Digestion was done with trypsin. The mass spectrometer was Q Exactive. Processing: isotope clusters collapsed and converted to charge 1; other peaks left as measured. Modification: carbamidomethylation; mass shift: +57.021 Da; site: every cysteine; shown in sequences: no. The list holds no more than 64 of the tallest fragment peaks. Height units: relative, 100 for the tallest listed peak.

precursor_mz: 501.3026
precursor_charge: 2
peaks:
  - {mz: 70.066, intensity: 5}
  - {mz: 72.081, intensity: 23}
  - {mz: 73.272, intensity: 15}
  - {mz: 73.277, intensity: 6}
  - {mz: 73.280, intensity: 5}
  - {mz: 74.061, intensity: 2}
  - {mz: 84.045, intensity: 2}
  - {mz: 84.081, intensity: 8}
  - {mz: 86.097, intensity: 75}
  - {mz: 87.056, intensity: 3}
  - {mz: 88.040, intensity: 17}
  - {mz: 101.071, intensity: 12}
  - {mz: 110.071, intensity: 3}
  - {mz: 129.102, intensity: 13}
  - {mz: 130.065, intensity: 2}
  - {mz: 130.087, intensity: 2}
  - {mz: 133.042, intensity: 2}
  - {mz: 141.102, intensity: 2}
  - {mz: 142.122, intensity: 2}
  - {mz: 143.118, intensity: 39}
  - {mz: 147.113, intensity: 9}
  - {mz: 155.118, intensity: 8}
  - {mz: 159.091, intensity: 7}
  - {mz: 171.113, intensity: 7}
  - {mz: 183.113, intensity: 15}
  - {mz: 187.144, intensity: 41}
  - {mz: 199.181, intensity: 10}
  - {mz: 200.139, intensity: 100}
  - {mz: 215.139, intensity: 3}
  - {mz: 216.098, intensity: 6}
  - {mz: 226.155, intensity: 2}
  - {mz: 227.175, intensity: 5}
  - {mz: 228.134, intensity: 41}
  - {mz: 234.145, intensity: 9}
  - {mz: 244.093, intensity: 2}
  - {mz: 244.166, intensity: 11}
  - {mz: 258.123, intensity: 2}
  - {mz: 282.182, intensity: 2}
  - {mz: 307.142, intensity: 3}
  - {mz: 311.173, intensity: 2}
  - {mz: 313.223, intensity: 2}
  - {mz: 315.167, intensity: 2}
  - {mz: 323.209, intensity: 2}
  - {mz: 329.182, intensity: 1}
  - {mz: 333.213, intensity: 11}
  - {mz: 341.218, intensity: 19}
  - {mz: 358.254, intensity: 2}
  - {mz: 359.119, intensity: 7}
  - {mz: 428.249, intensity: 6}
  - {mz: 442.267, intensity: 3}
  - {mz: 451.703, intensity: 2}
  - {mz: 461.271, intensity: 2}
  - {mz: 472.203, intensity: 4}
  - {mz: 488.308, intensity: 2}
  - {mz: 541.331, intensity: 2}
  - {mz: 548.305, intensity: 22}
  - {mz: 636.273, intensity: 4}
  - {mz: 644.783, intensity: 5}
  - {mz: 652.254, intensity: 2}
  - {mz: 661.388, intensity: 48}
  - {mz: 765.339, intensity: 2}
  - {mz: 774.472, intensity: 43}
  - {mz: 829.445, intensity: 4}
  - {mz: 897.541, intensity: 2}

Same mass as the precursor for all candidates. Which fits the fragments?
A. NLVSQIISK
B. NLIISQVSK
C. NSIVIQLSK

Choice B, NLIISQVSK. b and y ion matches: 4 for A, 10 for B and 3 for C.

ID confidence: confident
Annotated peaks: 72.08: immonium V; 84.05: immonium Q-NH3; 84.08: immonium K-NH3; 86.10: immonium L/I; 87.06: a(1); 101.07: immonium Q; 129.10: y(1)-H2O; 130.09: y(1)-NH3; 147.11: y(1); 199.18: internal-LI-CO; 200.14: a(2); 216.10: internal-SQ; 227.18: internal-LI; 228.13: b(2); 234.15: y(2); 311.17: internal-ISQ-H2O; 313.22: a(3); 315.17: internal-SQV; 323.21: b(3)-H2O; 329.18: internal-ISQ; 333.21: y(3); 341.22: b(3); 428.25: internal-ISQV; 442.27: internal-IISQ; 461.27: y(4); 541.33: b(5); 548.31: y(5); 661.39: y(6); 774.47: y(7)